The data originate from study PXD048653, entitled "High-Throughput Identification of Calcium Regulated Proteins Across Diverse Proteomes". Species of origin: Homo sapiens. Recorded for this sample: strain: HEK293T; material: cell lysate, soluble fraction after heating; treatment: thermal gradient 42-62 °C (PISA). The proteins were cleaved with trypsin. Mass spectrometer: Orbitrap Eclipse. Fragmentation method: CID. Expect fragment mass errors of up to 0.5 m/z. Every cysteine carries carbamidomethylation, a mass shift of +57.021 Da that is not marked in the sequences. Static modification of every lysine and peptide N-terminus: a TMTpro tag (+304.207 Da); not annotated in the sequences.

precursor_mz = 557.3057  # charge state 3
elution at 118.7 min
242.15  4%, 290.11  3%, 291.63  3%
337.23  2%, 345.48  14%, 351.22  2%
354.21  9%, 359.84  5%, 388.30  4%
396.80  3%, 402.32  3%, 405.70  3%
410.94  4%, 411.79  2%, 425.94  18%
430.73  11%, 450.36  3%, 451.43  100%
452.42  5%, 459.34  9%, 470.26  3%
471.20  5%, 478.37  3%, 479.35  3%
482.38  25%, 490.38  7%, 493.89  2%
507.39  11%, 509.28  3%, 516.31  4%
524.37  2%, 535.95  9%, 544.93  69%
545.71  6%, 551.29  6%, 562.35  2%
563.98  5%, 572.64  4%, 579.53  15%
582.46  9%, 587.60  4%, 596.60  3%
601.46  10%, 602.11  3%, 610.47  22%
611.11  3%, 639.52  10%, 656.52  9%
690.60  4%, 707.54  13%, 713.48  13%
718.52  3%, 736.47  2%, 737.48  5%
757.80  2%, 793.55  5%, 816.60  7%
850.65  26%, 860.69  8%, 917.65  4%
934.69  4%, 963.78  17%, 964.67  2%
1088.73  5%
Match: FGFGFGNGMK
Match confidence: 99%
Protein: A-kinase anchor protein 8-like (AKAP8L, Q9ULX6)
Position in protein: 248-257
Neutral mass: 1668.895 Da
What each peak is: [(430.73, "b5²⁺"), (451.43, "y1"), (459.34, "b6²⁺"), (507.39, "b7-H2O²⁺"), (535.95, "b8-H2O²⁺"), (544.93, "b8²⁺"), (582.46, "y2"), (601.46, "b9-H2O²⁺ or y9-NH3²⁺"), (639.52, "y3"), (656.52, "b3"), (713.48, "b4"), (736.47, "y4-NH3"), (793.55, "y5-NH3"), (860.69, "b5"), (917.65, "b6"), (1088.73, "b8")]